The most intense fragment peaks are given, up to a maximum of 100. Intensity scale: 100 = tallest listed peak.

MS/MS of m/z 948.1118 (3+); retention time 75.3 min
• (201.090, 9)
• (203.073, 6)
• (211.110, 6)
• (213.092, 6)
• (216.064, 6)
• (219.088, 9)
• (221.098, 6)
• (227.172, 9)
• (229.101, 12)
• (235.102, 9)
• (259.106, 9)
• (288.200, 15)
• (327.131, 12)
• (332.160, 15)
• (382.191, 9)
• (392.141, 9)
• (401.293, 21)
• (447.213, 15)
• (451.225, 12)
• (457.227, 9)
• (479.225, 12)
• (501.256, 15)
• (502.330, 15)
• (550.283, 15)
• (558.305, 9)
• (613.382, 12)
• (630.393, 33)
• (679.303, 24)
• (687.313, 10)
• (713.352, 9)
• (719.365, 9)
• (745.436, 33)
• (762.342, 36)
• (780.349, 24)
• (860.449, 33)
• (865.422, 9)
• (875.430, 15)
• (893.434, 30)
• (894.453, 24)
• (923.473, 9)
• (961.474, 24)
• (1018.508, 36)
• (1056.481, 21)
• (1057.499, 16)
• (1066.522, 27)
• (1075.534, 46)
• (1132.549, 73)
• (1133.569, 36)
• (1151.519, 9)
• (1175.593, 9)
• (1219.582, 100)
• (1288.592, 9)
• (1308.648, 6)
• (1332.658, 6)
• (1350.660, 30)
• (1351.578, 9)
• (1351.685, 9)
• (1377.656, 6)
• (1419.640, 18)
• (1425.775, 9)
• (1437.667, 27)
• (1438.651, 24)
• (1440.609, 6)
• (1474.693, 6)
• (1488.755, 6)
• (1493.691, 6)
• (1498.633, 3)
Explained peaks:
288.200 → y(2) +IR
401.293 → y(3) +L
502.330 → y(4) +T
630.393 → y(5) +Q
860.449 → y(7) +DD
1018.508 → y(9) +GT
1075.534 → y(10) +G
1132.549 → y(11) +G
1219.582 → y(12) +S
1437.667 → y(14) +SM
865.422 → b(8)
501.256 → y(9)-NH3 2+
1419.640 → y(14)-H2O
1474.693 → b(13)-H2O
332.160 → internal-PAY
479.225 → internal-PAYF
679.303 → internal-PAYFAE
Likeliest peptide: SVPAYFAETLYYSMSGGGTDDQTLIR
Probability correct: 90%
Formula: C126H188N30O43S; Error: -1.1 ppm; Intensity explained: 43%; Backbone bonds with an ion: 11 of 25; Observed mass: 2841.314 Da

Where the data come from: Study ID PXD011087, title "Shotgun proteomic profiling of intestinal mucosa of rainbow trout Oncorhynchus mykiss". Sample origin: Oncorhynchus mykiss. The sample: material: posterior intestinal mucosa; treatment: Yersinia ruckeri biotype 1 (CSF007-82) bath exposure; time: 3 days post exposure; extract: FASP tryptic digest. The peptides come from proteins digested with trypsin. Acquisition was done on TripleTOF 5600.